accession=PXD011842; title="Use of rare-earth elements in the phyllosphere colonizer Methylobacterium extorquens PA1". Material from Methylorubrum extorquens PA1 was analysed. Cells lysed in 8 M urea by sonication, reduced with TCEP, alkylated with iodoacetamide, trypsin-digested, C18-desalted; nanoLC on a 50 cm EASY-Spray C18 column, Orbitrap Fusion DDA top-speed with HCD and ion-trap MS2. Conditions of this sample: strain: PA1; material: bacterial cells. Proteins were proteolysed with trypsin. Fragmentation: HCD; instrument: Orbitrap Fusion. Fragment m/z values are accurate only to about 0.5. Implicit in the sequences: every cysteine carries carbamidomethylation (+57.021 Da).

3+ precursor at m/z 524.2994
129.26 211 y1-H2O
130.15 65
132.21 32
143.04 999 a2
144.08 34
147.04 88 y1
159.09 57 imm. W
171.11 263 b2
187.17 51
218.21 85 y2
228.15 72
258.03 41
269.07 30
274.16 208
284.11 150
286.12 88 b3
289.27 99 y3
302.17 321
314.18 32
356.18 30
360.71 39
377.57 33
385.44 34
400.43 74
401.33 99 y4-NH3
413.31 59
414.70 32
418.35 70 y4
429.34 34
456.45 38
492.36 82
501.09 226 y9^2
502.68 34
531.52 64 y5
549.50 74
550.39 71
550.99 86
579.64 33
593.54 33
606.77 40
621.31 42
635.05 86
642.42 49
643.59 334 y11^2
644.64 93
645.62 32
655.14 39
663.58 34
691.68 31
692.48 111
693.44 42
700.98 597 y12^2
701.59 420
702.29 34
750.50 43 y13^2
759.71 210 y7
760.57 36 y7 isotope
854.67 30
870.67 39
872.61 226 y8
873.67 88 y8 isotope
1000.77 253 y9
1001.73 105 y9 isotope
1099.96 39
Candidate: AVDWVKLDLLEAAK, secure, 99%
Monoisotopic mass: 1569.8766 Da
Precursor mass error: -0.2 ppm
Explained intensity: 59%
Bond coverage: 11 of 13
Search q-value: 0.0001
Observed mass: 1569.876 Da